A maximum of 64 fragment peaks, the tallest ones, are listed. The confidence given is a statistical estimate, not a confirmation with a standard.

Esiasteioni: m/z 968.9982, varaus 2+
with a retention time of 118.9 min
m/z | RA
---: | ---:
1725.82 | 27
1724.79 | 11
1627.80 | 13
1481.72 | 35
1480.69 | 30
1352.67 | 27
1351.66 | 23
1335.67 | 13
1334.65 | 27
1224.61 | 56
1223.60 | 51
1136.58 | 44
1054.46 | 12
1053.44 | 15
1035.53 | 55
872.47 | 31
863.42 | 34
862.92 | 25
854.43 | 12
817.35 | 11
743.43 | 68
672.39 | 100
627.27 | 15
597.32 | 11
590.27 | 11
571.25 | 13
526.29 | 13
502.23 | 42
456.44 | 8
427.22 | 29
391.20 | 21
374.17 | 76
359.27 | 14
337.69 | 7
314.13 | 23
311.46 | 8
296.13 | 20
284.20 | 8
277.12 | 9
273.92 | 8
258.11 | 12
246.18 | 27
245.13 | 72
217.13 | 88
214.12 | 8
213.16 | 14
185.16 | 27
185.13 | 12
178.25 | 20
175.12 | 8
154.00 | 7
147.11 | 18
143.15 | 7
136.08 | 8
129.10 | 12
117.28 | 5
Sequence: IVPFEQSTYEAPSEIVK, probability 99%
Molecular formula: C89H137N19O29 | Theoretical neutral mass: 1935.9830 Da | Mass error: -0.6 ppm | Intensity explained: 75% | Bonds covered: 13 of 16 | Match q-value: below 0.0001 | Protein's organism: Caenorhabditis elegans | Precursor neutral mass: 1935.982 Da | Order not shown by the fragments: I1-V2, P12-E14
What each peak is:
* 672.39 = y6
* 217.13 = int. PF-CO
* 374.17 = int. PFE
* 245.13 = int. PF
* 743.43 = y7
* 1224.61 = y11+i
* 1035.53 = y9
* 1223.60 = y11
* 1136.58 = y10
* 502.23 = int. PFEQ
* 863.42 = y15²⁺+i
* 872.47 = y8
* 1480.69 = y13
* 427.22 = int. PSEI
* 1334.65 = y12-NH3
* 246.18 = y2
* 185.16 = a2
* 1352.67 = y12+i
* 862.92 = y15²⁺
* 314.13 = int. PSE
* 1351.66 = y12
* 147.11 = y1
* 359.27 = y3
* 213.16 = b2
* 1627.80 = y14
* 129.10 = y1-H2O
* 258.11 = int. EQ
* 136.08 = imm. Y

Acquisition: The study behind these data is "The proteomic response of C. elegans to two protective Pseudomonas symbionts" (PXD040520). The sample comes from Caenorhabditis elegans. The sample: material: whole body; genotype: wild type; treatment: Pseudomonas lurida MYb11; time: 12 h post L4 (young adult); medium: peptone-free medium plates. Proteolysis: trypsin. Setup: Orbitrap Fusion Lumos, HCD.